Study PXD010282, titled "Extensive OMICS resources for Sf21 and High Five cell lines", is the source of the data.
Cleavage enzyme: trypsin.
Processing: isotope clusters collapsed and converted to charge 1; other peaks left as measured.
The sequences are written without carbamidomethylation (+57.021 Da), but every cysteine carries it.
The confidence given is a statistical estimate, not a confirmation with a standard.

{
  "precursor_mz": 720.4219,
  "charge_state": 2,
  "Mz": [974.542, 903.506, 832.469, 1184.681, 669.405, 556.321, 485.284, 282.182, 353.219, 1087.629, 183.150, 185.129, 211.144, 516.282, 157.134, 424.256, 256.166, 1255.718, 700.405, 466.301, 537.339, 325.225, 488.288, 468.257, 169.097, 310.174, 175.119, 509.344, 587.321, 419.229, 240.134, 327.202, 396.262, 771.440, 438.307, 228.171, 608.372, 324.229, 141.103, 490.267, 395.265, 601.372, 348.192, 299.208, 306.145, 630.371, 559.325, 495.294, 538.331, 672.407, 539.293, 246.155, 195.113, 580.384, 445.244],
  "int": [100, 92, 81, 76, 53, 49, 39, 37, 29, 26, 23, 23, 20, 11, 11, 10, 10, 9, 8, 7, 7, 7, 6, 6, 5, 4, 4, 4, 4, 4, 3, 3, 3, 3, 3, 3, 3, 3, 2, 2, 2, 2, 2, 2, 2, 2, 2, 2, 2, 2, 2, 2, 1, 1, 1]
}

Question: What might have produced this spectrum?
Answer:
- ALAPLAAYLAPAAAR (confidence 99%)

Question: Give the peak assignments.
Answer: 974.54 y10, 903.51 y9, 832.47 y8, 1184.68 y12, 669.41 y7, 556.32 y6, 485.28 y5, 282.18 internal-LAP, 353.22 b4, 1087.63 y11, 183.15 internal-PL-CO, 185.13 b2, 211.14 internal-PL, 516.28 internal-PLAAY, 157.13 a2, 256.17 b3, 1255.72 y13, 466.30 b5, 537.34 b6, 325.23 a4, 468.26 y5-NH3, 169.10 internal-AP, 175.12 y1, 509.34 a6, 419.23 internal-LAAY, 240.13 internal-APA, 771.44 b8, 438.31 a5, 228.17 a3, 608.37 b7, 141.10 internal-AP-CO, 395.27 internal-LAPL, 348.19 internal-AYL, 306.15 internal-AAY, 539.29 y6-NH3, 246.16 y2, 580.38 a7, 445.24 internal-YLAP

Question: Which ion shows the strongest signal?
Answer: The annotation at m/z 974.542 is y10, which stands for the last 10 residues (AAYLAPAAAR), charge 1+.